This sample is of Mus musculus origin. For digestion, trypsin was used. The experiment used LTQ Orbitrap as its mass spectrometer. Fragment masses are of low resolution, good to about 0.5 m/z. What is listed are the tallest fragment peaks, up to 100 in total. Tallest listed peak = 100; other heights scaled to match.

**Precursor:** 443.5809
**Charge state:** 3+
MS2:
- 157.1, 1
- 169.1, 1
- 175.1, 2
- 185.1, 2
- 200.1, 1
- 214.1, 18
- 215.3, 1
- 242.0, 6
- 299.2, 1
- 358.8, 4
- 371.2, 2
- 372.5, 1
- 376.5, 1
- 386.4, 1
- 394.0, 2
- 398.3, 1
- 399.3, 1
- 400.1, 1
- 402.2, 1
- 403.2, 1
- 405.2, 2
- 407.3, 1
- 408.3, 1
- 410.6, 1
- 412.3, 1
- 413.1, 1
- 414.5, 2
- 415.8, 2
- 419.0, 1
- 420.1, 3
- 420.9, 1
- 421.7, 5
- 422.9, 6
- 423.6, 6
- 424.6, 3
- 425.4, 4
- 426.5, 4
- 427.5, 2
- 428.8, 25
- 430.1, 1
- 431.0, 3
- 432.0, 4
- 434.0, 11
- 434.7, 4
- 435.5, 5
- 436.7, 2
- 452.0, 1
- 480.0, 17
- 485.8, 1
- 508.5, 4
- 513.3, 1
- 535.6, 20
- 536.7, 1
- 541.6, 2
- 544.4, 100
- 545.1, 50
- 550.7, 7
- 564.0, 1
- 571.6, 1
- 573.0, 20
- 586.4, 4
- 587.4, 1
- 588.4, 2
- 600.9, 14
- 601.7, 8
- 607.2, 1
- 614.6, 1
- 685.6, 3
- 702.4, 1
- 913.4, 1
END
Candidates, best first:
1. [Carbamidomethyl]-ALELEQERKR, probability 85%
Mods: carbamidomethylation on the N-terminus
Molecular formula: C55H97N19O19
Bonds covered: 4 of 9
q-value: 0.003
Neutral mass: 1327.721 Da
Stretches of unproven order: L4-E5, Q6-R10
Marked peaks:
a2 214.1
b2 242.0
y5²⁺ 358.8
y7²⁺ 480.0
y8-H2O²⁺ or y8-NH3²⁺ 535.6
y8²⁺ 544.4
y9²⁺ 600.9